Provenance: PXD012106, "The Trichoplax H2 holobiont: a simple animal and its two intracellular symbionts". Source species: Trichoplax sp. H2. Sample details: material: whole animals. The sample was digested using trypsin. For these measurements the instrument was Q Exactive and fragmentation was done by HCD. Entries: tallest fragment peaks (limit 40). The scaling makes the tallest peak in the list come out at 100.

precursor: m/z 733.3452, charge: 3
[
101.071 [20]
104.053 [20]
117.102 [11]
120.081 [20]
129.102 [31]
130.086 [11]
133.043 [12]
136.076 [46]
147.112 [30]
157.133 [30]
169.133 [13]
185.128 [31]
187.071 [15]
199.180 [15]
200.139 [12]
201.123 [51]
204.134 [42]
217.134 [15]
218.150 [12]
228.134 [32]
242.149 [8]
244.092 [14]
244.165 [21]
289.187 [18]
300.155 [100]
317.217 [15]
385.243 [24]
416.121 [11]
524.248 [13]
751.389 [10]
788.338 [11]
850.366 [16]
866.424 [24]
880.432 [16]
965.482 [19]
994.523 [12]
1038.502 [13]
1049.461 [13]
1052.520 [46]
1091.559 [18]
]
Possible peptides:
1. VQSTNEEMLQSAC(cam)QQFLGK - 0.90
Calculated monoisotopic mass: 2197.0144 Da | Error: -0.3 ppm | Intensity explained: 32% | Backbone bonds with an ion: 7 of 18 | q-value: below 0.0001 | Protein match: Band 7 domain-containing protein (TRIADDRAFT_21614, B3RP39) | Location: 75-93 | Neutral mass: 2197.014 Da | Order not shown by the fragments: V1-Q2, S3-E7, M8-Q10, S11-A12, C13-F16
Peak assignments: 101.071 immonium Q; 104.053 immonium M; 120.081 immonium F; 129.102 y1-H2O; 130.086 y1-NH3; 133.043 immonium C(cam); 147.112 y1; 200.139 a2; 204.134 y2; 228.134 b2; 317.217 y3; 788.338 b7; 880.432 y7; 1038.502 y9
Looks chimeric with: LADISVDDSFIAAK [z=2] - 185.128 b2; 218.150 y2; 289.187 y3; 300.155 b3; 866.424 y8; 1052.520 y10